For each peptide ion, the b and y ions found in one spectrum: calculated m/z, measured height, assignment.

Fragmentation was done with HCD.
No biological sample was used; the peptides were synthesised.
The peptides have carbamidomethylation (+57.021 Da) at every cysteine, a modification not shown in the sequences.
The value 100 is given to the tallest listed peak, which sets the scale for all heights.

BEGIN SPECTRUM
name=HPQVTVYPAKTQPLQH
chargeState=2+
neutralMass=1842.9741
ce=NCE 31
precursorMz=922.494
156.0768 (int. 32) "y1",
235.1190 (int. 50) "b2",
284.1353 (int. 6) "y2",
363.1775 (int. 3) "b3",
397.2194 (int. 2) "y3",
462.2459 (int. 6) "b4",
494.2722 (int. 40) "y4",
563.2936 (int. 2) "b5",
622.3307 (int. 1) "y5",
662.3621 (int. 7) "b6",
723.3784 (int. 7) "y6",
724.3882 (int. 1) "b13(2+)",
780.9303 (int. 3) "b14(2+)",
805.4385 (int. 5) "y14(2+)",
825.4254 (int. 11) "b7",
844.9596 (int. 15) "b15(2+)",
851.4734 (int. 3) "y7",
853.9648 (int. 27) "y15(2+)",
922.5105 (int. 100) "y8",
993.5153 (int. 3) "b9",
1019.5632 (int. 26) "y9",
1121.6102 (int. 1) "b10",
1182.6266 (int. 17) "y10",
1281.6949 (int. 4) "y11",
1350.7164 (int. 7) "b12",
1382.7427 (int. 9) "y12",
1481.8110 (int. 6) "y13",
1609.8696 (int. 4) "y14",
1688.9119 (int. 2) "b15",
1706.9225 (int. 2) "y15"
END SPECTRUM

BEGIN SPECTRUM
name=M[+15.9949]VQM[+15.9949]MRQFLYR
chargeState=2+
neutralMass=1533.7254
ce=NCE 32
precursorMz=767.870
175.1190 (int. 100) "y1",
247.1111 (int. 10) "b2",
338.1823 (int. 12) "y2",
451.2664 (int. 9) "y3",
507.2711 (int. 19) "y7(2+)",
598.3348 (int. 13) "y4",
694.3523 (int. 11) "y10(2+)",
726.3933 (int. 23) "y5",
1197.5577 (int. 12) "b9",
1360.6211 (int. 12) "b10"
END SPECTRUM

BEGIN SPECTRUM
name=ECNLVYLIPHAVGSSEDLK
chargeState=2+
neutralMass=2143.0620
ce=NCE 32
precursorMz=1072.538
147.1128 (int. 5) "y1",
290.0805 (int. 16) "b2",
404.1234 (int. 15) "b3",
517.2075 (int. 18) "b4",
616.2759 (int. 8) "b5",
735.3519 (int. 12) "y7",
779.3392 (int. 7) "b6",
834.4203 (int. 13) "y8",
892.4233 (int. 5) "b7",
905.4575 (int. 14) "y9",
1042.5164 (int. 7) "y10",
1139.5691 (int. 100) "y11",
1252.6532 (int. 20) "y12",
1365.7373 (int. 14) "y13",
1528.8005 (int. 33) "y14",
1627.8690 (int. 9) "y15"
END SPECTRUM

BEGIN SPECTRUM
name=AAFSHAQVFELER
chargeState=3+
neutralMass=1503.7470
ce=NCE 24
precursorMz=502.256
143.0815 (int. 20) "b2",
175.1190 (int. 3) "y1",
209.1264 (int. 1) "y3(2+)",
257.6241 (int. 1) "b5(2+)",
273.6477 (int. 1) "y4(2+)",
290.1499 (int. 1) "b3",
293.1426 (int. 1) "b6(2+)",
304.1616 (int. 4) "y2",
347.1819 (int. 9) "y5(2+)",
357.1719 (int. 6) "b7(2+)",
377.1819 (int. 1) "b4",
396.7162 (int. 1) "y6(2+)",
406.7061 (int. 4) "b8(2+)",
417.2456 (int. 15) "y3",
460.7455 (int. 1) "y7(2+)",
480.2403 (int. 1) "b9(2+)",
496.2640 (int. 1) "y8(2+)",
514.2408 (int. 1) "b5",
544.7616 (int. 1) "b10(2+)",
546.2882 (int. 24) "y4",
564.7935 (int. 16) "y9(2+)",
585.2780 (int. 2) "b6",
601.3036 (int. 1) "b11(2+)",
608.3094 (int. 18) "y10(2+)",
681.8437 (int. 100) "y11(2+)",
693.3566 (int. 24) "y5",
713.3365 (int. 14) "b7",
717.3622 (int. 28) "y12(2+)",
792.4250 (int. 6) "y6",
812.4050 (int. 12) "b8",
920.4836 (int. 4) "y7",
959.4734 (int. 1) "b9",
991.5208 (int. 4) "y8",
1088.5160 (int. 1) "b10",
1128.5796 (int. 1) "y9",
1215.6117 (int. 1) "y10"
END SPECTRUM